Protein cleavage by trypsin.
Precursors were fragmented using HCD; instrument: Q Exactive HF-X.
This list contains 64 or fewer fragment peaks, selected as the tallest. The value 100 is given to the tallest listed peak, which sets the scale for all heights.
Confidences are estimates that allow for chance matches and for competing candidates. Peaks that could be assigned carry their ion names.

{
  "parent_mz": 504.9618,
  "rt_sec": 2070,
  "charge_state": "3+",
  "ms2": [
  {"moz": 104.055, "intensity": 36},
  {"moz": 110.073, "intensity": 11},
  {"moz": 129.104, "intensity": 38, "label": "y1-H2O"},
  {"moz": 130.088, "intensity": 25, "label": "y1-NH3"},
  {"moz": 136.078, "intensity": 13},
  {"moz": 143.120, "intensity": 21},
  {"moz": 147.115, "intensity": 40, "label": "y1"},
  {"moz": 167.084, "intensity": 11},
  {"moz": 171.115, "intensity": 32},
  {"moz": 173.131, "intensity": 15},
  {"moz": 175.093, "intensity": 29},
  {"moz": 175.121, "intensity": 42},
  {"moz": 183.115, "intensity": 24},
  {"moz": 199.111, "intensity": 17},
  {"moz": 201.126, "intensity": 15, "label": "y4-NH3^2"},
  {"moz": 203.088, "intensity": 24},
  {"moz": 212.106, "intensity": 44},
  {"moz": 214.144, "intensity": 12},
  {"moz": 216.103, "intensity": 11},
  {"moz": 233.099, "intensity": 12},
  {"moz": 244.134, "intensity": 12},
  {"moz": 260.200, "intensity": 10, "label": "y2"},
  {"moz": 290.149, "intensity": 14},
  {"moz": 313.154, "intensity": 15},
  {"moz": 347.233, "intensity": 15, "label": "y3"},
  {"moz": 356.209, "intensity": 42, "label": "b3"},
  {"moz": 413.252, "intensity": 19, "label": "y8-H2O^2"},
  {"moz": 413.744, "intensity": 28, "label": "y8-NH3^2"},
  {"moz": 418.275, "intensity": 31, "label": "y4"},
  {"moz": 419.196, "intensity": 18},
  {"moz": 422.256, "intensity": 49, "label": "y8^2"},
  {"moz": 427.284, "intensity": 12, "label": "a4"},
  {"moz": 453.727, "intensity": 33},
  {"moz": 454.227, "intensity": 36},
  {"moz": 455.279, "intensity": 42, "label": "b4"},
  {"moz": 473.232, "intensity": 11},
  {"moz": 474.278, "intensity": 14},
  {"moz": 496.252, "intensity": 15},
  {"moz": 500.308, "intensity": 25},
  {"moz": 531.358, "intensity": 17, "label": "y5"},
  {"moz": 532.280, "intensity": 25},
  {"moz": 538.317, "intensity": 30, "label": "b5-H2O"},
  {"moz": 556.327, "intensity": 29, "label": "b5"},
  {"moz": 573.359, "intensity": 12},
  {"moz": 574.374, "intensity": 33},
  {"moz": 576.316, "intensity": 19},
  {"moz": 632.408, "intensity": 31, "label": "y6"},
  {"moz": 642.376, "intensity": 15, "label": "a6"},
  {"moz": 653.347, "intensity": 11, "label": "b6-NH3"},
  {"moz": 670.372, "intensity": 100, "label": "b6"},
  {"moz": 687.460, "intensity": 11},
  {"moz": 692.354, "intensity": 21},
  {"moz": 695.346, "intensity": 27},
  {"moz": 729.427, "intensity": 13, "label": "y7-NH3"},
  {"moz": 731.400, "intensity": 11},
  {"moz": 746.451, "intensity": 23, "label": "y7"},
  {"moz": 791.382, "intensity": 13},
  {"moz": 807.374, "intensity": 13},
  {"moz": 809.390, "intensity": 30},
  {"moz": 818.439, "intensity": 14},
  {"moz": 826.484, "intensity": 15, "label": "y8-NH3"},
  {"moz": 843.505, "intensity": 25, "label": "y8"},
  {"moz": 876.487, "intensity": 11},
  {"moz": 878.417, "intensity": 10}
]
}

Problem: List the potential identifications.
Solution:
* RQAVTNPNTIASIK	firm, 99%
Probably mixed in: TPNYLEDR, 2+, precursor 504.25. Ions: y1 175.121, b2 199.111, y2 290.149, b3 313.154, y3 419.196, y4 532.280, y5 695.346, y6 809.390